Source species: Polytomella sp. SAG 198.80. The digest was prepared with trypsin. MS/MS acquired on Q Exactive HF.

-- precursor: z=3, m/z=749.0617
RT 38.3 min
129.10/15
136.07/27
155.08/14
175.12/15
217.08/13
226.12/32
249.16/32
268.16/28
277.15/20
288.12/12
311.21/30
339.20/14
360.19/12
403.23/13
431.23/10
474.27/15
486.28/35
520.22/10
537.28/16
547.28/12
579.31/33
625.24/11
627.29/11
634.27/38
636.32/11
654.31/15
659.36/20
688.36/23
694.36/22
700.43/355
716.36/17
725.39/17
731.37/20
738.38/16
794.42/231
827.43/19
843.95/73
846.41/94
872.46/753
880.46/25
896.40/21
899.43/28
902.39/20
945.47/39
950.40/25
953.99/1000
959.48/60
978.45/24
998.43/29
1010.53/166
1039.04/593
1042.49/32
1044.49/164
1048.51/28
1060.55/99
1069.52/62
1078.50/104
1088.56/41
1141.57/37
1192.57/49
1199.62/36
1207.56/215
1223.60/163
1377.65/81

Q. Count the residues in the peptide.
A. It contains 21 residues.

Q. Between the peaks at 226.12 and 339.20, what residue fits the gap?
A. The difference is 113.08, which corresponds to leucine or isoleucine (L/I), residue mass 113.08.

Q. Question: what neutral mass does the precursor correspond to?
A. Evaluating 3 × (m/z − 1.00728) gives 2244.163 Da.

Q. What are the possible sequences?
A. APGLYGVSLTEADRDPTLLTR (secure)

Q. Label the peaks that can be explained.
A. y17^2+ at 953.99 | y16^2+ at 872.46 | y19^2+ at 1039.04 | y6 at 700.43 | y14^2+ at 794.42 | y18^2+ at 1010.53 | y15^2+ at 843.95 | b11 at 1088.56 | y17-NH3^2+ at 945.47 | y8^2+ at 486.28 | y10^2+ at 579.31 | LY-CO internal at 249.16 | b3 at 226.12 | a4 at 311.21 | PGL internal at 268.16 | imm(Y) at 136.07 | y12^2+ at 694.36 | LY internal at 277.15 | y20^3+ at 725.39 | y1 at 175.12 | PG internal at 155.08 | b4 at 339.20 | PGLY internal at 431.23